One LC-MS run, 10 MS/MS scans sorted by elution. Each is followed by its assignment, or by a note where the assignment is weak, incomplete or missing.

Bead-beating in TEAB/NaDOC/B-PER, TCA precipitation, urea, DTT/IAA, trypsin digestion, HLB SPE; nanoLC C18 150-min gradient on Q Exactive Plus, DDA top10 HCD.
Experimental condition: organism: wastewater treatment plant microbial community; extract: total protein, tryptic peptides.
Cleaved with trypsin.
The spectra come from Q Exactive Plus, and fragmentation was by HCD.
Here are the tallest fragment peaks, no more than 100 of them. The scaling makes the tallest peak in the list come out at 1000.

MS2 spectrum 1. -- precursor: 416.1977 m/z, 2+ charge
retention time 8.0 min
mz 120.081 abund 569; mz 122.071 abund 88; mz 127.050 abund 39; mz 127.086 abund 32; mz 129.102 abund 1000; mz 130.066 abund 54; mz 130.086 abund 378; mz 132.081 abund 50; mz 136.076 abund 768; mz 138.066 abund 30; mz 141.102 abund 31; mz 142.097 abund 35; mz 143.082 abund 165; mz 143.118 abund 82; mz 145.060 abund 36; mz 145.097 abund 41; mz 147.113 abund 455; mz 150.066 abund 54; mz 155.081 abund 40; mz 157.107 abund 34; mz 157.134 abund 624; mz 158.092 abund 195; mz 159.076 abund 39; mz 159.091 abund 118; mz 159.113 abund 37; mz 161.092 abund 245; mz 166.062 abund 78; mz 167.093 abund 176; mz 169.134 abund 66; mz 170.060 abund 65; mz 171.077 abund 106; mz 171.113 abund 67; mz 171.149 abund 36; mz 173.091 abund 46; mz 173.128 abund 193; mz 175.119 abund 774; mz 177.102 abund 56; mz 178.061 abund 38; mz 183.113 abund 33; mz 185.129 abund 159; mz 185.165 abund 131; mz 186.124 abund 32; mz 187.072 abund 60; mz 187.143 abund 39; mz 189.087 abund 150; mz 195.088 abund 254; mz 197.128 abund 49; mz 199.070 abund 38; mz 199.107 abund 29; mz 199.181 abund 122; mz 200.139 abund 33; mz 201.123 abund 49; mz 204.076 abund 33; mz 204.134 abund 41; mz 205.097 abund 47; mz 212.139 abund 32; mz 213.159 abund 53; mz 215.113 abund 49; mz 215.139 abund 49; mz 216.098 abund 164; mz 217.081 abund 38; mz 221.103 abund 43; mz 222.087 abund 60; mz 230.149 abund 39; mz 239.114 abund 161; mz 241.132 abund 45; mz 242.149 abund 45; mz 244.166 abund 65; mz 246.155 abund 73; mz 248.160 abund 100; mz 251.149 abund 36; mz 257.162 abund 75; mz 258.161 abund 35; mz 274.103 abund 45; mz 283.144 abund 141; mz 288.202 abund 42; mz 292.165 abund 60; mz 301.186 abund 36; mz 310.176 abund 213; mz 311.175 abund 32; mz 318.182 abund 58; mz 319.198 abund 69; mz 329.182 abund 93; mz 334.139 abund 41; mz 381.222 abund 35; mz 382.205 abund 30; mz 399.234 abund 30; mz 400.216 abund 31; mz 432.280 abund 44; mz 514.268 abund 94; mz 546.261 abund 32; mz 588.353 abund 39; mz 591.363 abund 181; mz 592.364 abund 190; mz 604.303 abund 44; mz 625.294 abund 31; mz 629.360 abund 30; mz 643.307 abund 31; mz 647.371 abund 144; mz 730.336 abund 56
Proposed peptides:
1. TSEGFYK 0.75
Peaks accounted for:
imm(F)	120.081
y1-H2O	129.102
y1-NH3	130.086
imm(Y)	136.076
y1	147.113
a2	161.092
b2-H2O	171.077
b2	189.087
internal SEG	274.103
y2-H2O	292.165
y2	310.176
internal EGF	334.139
y4	514.268
y5-H2O	625.294
y5	643.307
y6	730.336

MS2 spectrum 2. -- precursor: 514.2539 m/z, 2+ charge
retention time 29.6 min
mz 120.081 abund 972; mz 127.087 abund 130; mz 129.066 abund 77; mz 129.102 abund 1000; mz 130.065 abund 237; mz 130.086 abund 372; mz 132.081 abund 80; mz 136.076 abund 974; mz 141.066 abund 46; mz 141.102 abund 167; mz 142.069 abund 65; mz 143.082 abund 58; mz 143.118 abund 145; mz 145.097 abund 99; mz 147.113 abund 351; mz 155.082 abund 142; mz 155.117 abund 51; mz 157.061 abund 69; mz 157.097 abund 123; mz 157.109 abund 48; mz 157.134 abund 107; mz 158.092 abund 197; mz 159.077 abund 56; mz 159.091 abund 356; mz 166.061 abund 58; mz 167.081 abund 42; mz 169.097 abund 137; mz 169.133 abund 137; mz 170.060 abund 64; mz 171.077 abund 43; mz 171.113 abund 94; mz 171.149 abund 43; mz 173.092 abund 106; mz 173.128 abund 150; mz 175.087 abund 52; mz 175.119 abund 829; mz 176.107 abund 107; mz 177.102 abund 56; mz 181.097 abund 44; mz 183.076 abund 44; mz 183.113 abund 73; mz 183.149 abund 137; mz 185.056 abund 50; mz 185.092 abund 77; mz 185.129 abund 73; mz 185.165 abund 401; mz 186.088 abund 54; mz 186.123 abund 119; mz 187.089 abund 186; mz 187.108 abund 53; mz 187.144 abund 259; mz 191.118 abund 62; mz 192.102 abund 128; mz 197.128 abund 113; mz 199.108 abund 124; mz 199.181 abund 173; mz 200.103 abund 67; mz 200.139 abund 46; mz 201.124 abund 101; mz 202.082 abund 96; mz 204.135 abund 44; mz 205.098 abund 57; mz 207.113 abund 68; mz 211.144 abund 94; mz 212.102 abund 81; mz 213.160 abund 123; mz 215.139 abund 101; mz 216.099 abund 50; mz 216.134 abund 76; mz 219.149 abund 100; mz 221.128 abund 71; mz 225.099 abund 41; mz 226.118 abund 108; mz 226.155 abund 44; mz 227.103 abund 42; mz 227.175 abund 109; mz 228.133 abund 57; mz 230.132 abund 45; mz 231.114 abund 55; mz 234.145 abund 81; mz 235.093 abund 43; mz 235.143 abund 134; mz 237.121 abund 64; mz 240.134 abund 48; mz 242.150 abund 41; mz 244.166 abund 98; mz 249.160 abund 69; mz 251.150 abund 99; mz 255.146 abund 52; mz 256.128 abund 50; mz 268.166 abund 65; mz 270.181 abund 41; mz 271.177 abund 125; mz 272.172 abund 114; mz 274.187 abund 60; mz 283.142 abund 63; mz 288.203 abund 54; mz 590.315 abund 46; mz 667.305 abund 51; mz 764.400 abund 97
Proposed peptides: no reliable match

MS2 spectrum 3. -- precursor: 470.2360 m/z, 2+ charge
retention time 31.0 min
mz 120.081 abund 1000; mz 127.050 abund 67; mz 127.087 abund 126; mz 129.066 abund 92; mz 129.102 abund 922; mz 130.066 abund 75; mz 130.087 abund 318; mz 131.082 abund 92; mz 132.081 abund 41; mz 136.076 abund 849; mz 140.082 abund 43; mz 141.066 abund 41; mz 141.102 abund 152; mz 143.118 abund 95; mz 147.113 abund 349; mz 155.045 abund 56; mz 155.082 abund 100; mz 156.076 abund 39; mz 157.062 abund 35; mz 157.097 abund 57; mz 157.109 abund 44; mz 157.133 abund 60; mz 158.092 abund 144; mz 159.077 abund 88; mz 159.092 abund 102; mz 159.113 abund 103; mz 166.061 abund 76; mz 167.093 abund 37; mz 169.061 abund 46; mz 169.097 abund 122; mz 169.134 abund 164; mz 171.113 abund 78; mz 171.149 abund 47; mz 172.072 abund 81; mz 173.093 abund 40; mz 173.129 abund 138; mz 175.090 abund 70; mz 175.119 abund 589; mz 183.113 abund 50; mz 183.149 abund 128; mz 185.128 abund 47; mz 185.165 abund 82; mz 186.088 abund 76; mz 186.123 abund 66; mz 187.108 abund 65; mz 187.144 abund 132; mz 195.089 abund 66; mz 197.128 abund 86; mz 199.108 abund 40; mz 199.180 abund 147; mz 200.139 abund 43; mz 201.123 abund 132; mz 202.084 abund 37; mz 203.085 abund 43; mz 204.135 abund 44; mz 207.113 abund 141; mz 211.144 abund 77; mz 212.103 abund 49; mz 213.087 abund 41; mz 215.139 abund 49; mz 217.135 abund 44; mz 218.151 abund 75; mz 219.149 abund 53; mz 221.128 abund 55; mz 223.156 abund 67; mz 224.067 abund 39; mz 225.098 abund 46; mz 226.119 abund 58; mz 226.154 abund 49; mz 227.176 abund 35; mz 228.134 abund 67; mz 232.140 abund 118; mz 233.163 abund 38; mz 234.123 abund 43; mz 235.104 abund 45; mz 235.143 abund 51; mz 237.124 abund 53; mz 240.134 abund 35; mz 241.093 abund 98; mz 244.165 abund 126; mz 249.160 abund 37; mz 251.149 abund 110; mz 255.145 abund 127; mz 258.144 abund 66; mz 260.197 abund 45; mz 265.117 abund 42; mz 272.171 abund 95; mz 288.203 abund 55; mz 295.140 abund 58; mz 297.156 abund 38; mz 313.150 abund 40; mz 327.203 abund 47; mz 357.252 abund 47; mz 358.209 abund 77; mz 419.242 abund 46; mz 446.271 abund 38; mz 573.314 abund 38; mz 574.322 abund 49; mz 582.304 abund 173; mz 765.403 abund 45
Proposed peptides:
1. GNSVYFPR 0.65
Peaks accounted for:
imm(F)	120.081
imm(Y)	136.076
b2-NH3	155.045
y1-H2O	157.109
y1-NH3	158.092
b2	172.072
y1	175.119
b3-H2O	241.093
y2-NH3	255.145
y2	272.171
y3	419.242
y4	582.304

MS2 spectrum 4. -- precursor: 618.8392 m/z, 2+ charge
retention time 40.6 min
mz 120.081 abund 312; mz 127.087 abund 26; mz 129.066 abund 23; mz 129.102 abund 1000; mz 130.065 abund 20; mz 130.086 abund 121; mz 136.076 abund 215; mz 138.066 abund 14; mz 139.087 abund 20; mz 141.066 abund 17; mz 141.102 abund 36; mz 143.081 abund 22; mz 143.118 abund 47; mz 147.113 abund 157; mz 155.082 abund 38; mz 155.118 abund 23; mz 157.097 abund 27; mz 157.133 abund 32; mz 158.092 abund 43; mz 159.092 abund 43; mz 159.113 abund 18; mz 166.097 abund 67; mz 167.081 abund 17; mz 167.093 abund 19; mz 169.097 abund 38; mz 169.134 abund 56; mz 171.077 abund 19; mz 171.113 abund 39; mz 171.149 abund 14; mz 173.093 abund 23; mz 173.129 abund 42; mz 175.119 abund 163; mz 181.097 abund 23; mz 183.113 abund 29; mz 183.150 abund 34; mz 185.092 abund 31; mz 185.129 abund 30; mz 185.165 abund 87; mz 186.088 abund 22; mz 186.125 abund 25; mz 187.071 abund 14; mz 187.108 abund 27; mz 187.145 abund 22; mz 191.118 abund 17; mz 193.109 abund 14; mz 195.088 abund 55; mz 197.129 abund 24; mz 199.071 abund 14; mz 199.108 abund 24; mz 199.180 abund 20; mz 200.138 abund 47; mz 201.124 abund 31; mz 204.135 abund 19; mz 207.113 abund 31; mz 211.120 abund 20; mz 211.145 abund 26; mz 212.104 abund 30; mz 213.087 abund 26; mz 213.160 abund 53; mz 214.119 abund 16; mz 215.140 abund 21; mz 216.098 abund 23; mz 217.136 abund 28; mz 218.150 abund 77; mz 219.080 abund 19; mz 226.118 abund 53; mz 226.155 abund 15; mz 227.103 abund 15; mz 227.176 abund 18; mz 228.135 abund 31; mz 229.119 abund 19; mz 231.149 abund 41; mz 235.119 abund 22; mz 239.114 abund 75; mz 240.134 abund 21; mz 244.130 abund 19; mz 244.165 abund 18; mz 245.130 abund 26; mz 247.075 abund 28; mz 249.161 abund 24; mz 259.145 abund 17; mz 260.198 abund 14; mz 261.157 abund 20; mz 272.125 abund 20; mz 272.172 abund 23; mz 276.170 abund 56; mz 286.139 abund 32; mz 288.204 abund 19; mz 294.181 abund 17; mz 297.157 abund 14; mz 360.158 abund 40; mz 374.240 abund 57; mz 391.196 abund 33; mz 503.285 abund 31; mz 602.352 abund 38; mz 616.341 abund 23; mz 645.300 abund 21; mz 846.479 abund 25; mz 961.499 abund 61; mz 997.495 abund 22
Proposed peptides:
1. FKDMLVEGVAK 0.90
Formula: C56H93N13O16S | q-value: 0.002
Peaks accounted for:
imm(F)	120.081
y1-H2O	129.102
y1-NH3	130.086
y1	147.113
y2-H2O	200.138
y2-NH3	201.124
y2	218.150
internal GVA	228.135
b2-NH3	259.145
b2	276.170
internal VEG	286.139
internal DML	360.158
y4	374.240
b3	391.196
y5	503.285
y6	602.352
y8	846.479
y9	961.499

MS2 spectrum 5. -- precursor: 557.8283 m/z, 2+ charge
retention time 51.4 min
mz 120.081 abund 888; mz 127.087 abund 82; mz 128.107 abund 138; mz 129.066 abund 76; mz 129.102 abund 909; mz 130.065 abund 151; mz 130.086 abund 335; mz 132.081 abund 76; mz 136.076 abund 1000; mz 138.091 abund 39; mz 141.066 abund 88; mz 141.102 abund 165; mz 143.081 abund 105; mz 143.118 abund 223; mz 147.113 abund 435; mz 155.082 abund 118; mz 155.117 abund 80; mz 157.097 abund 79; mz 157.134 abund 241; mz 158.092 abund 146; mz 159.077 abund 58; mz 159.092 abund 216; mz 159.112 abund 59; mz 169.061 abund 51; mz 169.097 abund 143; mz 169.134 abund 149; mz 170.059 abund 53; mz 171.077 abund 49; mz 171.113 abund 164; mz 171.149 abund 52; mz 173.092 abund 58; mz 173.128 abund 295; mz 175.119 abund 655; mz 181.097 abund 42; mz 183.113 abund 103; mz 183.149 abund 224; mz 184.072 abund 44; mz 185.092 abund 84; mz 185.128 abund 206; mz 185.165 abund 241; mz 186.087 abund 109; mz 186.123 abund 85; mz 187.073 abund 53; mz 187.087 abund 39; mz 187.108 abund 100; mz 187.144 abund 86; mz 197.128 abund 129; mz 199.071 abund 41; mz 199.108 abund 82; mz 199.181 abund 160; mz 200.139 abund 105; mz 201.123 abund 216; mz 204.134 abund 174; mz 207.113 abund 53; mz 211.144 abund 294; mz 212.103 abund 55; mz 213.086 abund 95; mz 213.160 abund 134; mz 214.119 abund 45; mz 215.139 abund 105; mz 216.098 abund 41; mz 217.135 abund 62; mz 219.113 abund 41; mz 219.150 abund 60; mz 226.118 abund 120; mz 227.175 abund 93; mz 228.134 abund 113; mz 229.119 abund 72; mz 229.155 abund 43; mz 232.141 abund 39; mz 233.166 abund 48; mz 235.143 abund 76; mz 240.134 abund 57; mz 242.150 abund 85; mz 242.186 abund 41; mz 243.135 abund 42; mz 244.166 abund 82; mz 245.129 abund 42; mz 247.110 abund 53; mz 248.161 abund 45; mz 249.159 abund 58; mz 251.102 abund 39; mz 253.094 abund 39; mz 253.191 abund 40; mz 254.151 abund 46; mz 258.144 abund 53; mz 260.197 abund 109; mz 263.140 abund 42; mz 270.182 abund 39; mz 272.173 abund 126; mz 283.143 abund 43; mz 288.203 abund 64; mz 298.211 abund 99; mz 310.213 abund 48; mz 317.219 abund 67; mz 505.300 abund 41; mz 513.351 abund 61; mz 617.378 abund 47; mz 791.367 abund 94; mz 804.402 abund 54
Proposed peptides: no confident match

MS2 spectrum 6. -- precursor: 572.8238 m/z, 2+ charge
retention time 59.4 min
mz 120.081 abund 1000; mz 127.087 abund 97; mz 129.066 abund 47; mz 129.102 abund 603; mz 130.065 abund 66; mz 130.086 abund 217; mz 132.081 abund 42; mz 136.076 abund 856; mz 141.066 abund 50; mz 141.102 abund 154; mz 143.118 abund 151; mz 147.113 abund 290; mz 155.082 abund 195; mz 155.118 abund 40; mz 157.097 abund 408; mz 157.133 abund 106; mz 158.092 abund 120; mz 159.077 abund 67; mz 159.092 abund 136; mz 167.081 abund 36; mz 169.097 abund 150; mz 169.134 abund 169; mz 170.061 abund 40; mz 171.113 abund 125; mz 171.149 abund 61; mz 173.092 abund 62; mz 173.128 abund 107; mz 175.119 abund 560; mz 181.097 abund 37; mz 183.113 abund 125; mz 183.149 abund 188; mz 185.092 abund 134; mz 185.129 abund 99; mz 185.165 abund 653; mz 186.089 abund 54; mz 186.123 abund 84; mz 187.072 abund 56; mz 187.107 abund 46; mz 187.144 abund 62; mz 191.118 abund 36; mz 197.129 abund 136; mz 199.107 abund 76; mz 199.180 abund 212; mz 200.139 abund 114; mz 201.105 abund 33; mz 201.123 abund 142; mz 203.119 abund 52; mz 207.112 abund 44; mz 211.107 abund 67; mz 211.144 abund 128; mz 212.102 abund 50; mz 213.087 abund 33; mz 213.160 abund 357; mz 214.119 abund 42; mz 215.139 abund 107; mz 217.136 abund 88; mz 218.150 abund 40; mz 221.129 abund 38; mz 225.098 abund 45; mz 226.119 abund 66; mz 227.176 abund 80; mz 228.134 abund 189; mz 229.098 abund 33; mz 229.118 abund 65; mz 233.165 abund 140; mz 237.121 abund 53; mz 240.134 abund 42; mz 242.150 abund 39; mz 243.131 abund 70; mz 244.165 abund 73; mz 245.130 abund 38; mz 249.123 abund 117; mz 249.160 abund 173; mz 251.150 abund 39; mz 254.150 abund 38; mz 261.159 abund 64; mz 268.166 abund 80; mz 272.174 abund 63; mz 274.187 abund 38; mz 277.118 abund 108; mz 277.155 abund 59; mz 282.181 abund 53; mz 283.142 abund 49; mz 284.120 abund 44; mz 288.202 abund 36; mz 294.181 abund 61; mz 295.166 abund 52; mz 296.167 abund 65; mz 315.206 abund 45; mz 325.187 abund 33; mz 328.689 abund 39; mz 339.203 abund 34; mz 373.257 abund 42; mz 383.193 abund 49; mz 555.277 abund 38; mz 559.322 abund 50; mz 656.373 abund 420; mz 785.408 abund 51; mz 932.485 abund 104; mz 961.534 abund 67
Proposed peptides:
1. VLFEPGEVVR 0.85
Formula: C53H85N13O15 | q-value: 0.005
Peaks accounted for:
imm(F)	120.081
y1-NH3	158.092
y1	175.119
a2	185.165
b2	213.160
y2	274.187
y6^2+	328.689
y3	373.257
internal PGEV	383.193
y5	559.322
y6	656.373
y7	785.408
y8	932.485

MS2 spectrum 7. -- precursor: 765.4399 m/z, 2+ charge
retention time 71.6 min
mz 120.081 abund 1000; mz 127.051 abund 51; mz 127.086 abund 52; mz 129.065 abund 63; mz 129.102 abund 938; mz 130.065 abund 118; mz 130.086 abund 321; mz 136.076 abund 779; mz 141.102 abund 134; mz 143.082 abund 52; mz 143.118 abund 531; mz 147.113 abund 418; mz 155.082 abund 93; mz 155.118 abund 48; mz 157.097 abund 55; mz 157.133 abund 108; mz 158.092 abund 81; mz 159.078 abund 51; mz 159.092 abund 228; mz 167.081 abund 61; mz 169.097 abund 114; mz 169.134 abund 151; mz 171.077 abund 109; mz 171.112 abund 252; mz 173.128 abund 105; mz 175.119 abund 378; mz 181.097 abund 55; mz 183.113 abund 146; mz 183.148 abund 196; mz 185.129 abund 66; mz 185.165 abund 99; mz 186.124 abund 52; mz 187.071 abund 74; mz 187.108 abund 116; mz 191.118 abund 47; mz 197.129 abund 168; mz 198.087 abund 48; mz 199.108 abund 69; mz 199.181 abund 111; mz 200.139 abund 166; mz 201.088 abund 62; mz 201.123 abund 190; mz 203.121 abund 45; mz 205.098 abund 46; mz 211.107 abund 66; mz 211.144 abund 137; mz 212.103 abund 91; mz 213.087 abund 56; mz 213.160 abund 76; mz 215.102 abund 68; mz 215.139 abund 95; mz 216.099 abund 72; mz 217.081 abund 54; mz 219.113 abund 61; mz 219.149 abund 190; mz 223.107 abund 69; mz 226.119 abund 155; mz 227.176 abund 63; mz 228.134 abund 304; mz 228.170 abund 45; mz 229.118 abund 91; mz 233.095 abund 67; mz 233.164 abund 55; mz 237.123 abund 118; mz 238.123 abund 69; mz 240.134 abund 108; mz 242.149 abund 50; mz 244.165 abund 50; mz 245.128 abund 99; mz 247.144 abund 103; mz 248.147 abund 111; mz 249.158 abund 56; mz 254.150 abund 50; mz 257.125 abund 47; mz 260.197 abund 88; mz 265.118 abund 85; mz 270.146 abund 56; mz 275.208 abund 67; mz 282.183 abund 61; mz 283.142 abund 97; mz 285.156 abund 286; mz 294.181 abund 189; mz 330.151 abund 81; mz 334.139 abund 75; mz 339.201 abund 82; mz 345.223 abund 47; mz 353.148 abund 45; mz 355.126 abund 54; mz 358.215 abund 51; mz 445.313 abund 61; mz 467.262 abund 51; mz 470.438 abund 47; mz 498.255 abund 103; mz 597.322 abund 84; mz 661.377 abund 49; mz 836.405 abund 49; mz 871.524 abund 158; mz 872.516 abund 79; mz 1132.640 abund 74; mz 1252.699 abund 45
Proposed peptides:
1. GLNLNFPLSEAVKK 0.90
Formula: C70H116N18O20 | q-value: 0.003
Peaks accounted for:
imm(F)	120.081
y1-H2O	129.102
y1-NH3	130.086
a2	143.118
y1	147.113
b2	171.112
y2	275.208
b3	285.156
internal FPL	358.215
y4	445.313
internal PLSEA	498.255
internal PLSEAV	597.322
y8	871.524
y10	1132.640

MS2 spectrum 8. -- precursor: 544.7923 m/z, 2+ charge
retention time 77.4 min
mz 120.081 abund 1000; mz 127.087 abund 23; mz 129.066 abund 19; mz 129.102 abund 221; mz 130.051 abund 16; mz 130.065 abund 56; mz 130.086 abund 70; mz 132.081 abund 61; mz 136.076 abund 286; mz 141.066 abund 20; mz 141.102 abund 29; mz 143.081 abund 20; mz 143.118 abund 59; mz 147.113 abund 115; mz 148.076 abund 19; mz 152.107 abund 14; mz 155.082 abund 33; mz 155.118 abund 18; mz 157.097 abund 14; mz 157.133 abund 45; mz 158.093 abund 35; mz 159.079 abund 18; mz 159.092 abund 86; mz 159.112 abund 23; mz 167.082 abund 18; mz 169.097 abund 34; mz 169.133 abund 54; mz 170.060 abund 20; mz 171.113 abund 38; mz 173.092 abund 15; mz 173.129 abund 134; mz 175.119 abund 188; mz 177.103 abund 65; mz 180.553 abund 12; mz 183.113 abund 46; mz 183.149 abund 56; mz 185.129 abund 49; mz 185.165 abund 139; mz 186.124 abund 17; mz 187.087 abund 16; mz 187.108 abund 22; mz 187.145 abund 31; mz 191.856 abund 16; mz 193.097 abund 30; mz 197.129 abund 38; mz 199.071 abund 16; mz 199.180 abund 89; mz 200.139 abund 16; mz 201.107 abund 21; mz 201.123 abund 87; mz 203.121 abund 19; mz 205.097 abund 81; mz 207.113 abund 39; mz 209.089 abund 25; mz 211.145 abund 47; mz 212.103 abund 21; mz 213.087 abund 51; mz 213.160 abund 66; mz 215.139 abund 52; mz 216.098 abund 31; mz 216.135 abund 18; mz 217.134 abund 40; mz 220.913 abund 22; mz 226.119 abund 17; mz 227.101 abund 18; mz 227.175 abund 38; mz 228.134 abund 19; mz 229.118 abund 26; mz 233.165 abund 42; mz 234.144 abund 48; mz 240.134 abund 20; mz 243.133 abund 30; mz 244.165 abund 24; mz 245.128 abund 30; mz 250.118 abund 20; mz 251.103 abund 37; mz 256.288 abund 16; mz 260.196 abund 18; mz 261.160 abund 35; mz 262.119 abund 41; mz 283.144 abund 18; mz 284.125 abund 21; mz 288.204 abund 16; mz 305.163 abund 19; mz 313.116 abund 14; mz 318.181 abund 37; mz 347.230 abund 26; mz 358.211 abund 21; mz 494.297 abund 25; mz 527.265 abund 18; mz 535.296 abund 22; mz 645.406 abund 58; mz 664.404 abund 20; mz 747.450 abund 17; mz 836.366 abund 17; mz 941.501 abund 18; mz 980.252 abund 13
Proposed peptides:
1. FGGYGLFLSK 0.98
Formula: C54H77N11O13 | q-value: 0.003
Peaks accounted for:
imm(F)	120.081
y1-H2O	129.102
y1-NH3	130.086
imm(Y)	136.076
y1	147.113
a2	177.103
b2-H2O	187.087
b2	205.097
y2-H2O	216.135
y2	234.144
b3	262.119
internal GLF	318.181
y3	347.230
y4	494.297
y6	664.404
y9	941.501

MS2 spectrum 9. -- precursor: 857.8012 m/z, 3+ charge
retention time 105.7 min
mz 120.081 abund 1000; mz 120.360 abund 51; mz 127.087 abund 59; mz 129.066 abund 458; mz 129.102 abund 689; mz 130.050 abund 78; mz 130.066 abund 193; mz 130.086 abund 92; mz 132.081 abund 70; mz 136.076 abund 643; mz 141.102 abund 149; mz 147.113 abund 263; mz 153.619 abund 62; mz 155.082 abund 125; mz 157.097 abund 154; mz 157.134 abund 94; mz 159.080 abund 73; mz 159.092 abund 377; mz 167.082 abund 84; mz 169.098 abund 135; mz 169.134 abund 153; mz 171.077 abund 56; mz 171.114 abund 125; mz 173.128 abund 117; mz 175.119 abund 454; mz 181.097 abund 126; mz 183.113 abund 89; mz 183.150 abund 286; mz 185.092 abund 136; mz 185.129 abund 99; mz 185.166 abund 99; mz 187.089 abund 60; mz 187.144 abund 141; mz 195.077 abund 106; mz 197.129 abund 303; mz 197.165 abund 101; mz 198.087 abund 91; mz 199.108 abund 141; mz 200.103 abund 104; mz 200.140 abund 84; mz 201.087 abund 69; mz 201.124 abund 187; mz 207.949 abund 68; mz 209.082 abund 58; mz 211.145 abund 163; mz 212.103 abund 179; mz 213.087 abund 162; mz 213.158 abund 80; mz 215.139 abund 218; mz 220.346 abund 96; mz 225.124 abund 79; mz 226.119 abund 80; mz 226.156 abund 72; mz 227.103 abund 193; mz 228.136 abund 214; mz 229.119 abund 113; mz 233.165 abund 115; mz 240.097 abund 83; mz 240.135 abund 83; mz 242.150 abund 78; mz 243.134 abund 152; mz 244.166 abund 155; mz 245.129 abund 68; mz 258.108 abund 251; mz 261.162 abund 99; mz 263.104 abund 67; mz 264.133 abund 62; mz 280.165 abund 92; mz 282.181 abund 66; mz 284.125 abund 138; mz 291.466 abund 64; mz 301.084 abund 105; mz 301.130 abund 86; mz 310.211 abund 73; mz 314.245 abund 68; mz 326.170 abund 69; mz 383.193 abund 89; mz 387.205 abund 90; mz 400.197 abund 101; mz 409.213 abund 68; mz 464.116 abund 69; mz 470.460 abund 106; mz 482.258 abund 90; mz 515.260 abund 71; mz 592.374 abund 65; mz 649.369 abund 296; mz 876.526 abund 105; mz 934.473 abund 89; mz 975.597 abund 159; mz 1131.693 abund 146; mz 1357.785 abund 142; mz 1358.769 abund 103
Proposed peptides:
1. GAELETLNWVTPEGVVVKPLYTR 0.90
Formula: C118H187N29O35 | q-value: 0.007
Peaks accounted for:
b2	129.066
imm(Y)	136.076
imm(W)	159.092
y1	175.119
b3-H2O	240.097
b3	258.108
internal PEG	284.125
internal PEGV	383.193
internal WVT	387.205
internal NWV	400.197
internal TLNW	515.260
y5	649.369
y7	876.526
y8	975.597
y10	1131.693
y12	1357.785

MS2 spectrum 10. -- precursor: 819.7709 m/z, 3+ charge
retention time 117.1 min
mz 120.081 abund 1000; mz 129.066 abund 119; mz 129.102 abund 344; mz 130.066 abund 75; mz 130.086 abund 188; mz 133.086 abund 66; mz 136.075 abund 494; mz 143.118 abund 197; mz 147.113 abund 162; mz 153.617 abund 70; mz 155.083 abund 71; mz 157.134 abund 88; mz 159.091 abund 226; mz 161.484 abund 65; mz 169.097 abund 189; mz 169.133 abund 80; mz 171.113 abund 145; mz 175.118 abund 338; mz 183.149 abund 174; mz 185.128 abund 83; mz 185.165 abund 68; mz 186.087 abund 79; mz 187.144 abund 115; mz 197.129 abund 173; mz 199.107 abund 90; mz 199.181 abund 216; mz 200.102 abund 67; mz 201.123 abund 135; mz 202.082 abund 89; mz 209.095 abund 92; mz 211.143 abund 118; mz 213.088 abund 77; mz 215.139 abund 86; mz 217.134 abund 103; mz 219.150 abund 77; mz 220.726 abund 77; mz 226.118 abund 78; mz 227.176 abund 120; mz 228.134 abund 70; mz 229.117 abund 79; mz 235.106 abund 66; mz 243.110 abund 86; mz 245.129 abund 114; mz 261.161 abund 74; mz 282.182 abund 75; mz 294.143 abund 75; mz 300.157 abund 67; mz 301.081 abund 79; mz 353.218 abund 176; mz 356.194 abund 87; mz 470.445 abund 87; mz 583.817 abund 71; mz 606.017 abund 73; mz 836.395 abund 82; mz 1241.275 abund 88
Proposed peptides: no peptide assigned